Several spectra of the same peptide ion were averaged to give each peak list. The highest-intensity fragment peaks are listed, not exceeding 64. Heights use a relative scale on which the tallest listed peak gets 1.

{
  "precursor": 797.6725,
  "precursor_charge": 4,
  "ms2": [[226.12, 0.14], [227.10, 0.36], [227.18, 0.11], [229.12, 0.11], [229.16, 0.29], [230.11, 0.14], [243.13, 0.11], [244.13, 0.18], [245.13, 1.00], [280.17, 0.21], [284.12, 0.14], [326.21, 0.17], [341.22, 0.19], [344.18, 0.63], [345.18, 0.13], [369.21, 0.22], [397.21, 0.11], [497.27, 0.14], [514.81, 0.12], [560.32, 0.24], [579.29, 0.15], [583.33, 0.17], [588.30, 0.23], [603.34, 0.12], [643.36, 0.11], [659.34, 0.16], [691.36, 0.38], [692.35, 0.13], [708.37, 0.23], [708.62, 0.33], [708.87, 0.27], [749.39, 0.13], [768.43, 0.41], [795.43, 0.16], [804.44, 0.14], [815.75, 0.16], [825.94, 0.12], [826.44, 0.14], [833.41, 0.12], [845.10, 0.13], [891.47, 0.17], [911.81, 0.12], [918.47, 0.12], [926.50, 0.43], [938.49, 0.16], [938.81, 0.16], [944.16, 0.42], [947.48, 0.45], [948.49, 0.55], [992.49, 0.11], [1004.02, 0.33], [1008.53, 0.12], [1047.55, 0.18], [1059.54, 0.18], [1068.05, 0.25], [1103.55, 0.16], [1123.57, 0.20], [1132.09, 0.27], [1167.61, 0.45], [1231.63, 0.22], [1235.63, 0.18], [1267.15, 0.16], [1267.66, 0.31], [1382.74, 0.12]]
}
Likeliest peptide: LMIPSLAQAQQLNEDHIQELRDIVAWR (high, 99%)
Monoisotopic mass: 3186.6608 Da | Explained intensity: 49%
Annotation: 229.12 internal-DI | 243.13 internal-EL | 245.13 b2 | 369.21 internal-PSLA | 497.27 internal-PSLAQ | 514.81 y8 2+ | 643.36 y10 2+ | 708.37 y24 4+ | 708.62 y24 4+ isotope | 708.87 y24 4+ 2nd isotope | 768.43 y12 2+ | 825.94 y13 2+ | 826.44 y13 2+ isotope | 845.10 y21 3+ | 911.81 y23 3+ | 938.49 y15-H2O 2+ | 944.16 y24 3+ | 947.48 y15 2+ | 1004.02 y16 2+ | 1059.54 y17-NH3 2+ | 1068.05 y17 2+ | 1123.57 y18-NH3 2+ | 1132.09 y18 2+ | 1167.61 y19 2+ | 1231.63 y20 2+ | 1267.15 y21 2+ | 1267.66 y21 2+ isotope

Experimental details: The sample under study is from Escherichia coli. Frag. method: HCD.